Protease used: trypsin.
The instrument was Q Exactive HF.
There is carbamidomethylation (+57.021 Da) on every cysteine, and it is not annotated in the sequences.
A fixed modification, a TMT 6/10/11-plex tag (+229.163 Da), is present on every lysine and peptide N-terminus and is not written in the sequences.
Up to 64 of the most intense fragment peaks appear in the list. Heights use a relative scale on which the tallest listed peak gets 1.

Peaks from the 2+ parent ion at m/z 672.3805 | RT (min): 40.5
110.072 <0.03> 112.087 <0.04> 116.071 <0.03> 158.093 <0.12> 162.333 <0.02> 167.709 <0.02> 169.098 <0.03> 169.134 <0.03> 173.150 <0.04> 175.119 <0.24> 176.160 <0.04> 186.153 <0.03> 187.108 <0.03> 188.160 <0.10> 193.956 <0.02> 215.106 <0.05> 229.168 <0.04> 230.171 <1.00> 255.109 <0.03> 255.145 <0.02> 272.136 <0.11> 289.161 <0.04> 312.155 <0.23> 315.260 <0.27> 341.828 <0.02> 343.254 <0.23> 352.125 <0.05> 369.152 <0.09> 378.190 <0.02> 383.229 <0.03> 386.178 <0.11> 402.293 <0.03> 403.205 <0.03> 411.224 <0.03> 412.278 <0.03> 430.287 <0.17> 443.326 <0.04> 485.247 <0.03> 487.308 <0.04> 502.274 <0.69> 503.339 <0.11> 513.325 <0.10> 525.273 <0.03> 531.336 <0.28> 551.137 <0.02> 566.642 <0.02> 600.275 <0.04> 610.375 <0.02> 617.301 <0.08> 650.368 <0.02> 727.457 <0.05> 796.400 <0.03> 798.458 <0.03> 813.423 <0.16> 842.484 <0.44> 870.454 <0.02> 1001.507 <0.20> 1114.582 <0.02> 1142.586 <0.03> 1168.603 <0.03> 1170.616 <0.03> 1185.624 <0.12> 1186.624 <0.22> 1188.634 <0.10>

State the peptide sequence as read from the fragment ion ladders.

The neutral mass of the precursor (m/z 672.3805, 2+) is 1342.746 Da.

y ladder, read from the C-terminal end, beginning with water plus a proton (19.018):
y1 175.119: +156.101 = R
y2 289.161: +114.042 = N
y3 403.205: +114.044 = N
y4 502.274: +99.069 = V
y5 617.301: +115.027 = D
y7 813.423: +196.122 = possibly P + V
y9 1001.507: +188.084 = possibly S + T
Beyond the last y ion, up to the whole peptide (MH+): 342.25 = L/I with the terminal +229.16

The b ions, taken from the N-terminus, build up from a proton (1.007):
b1 343.254: +342.247 = L/I with the terminal +229.16
b2 430.287: +87.033 = S
b3 531.336: +101.049 = T
b5 727.457: +196.121 = possibly P + V
b6 842.484: +115.027 = D

These steps get as far as LST<196.121>DVNNR, leaving the gaps open. L stands for leucine or isoleucine, which have the same mass.

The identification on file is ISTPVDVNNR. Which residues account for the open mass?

196.121 Da is PV, whose residues add up to 196.121.
Peptide mass: 1342.741 Da (calculated).

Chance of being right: 99%
Assigned peaks:
ion	m/z
tag ion	230.171
y4	502.274
b6	842.484
b3	531.336
a1	315.260
y1	175.119
internal PVD	312.155
b1	343.254
y9	1001.507
b2	430.287
y7	813.423
y1-NH3	158.093
y2-NH3	272.136
y3-NH3	386.178
a3	503.339
b3-H2O	513.325
y5	617.301
b5	727.457
immonium R-NH3	112.087
y2	289.161
y5-NH3	600.275
b2-H2O	412.278
internal PVDV	411.224
y7-NH3	796.400
y4-NH3	485.247
a2	402.293
y3	403.205
b4-H2O	610.375